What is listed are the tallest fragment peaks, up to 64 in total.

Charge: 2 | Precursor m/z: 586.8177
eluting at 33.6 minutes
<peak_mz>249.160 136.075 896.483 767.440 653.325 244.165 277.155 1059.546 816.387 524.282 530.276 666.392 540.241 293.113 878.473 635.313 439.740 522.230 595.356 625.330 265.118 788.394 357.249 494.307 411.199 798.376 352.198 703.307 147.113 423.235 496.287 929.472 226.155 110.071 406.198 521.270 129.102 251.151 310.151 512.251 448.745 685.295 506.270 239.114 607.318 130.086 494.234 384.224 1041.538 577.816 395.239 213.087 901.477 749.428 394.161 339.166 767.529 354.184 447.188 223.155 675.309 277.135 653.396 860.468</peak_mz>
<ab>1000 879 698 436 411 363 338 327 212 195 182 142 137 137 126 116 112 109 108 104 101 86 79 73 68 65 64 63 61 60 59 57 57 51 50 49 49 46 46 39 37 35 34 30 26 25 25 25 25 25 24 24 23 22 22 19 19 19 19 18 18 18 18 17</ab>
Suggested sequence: IYQ[Deamidated]TATHLPK
Confidence: 99%
Could also be: n/a
Mods: deamidation on Q3
Elemental formula: C54H85N13O16
Monoisotopic mass: 1171.6237 Da
Error: -2.5 ppm
Share of listed intensity explained: 80%
Precursor neutral mass: 1171.621 Da
Stretches of unproven order: none
What each peak is:
249.160 → a2
136.075 → Imm-Y
896.483 → y8
767.440 → y7
244.165 → y2
277.155 → b2
1059.546 → y9
816.387 → b7
530.276 → y9²⁺
666.392 → y6
293.113 → internal-YQ[Deamidated]
878.473 → y8-H2O
439.740 → y8-H2O²⁺
595.356 → y5
265.118 → internal-YQ[Deamidated]-CO
788.394 → a7
357.249 → y3
494.307 → y4
411.199 → internal-TATH
798.376 → b7-H2O
352.198 → internal-THL
147.113 → y1
423.235 → internal-ATHL
929.472 → b8
226.155 → y2-H2O
110.071 → Imm-H
406.198 → b3
521.270 → y9-H2O²⁺
129.102 → y1-H2O
251.151 → internal-HL
310.151 → internal-ATH
448.745 → y8²⁺
239.114 → internal-TH
130.086 → y1-NH3
384.224 → y7²⁺
1041.538 → y9-H2O
577.816 → precursor-H2O²⁺
901.477 → a8
749.428 → y7-H2O
394.161 → internal-YQ[Deamidated]T
223.155 → internal-HL-CO

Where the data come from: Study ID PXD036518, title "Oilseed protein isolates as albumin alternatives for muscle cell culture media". Digestion protease: trypsin. Instrument: Orbitrap Exploris 480, HCD.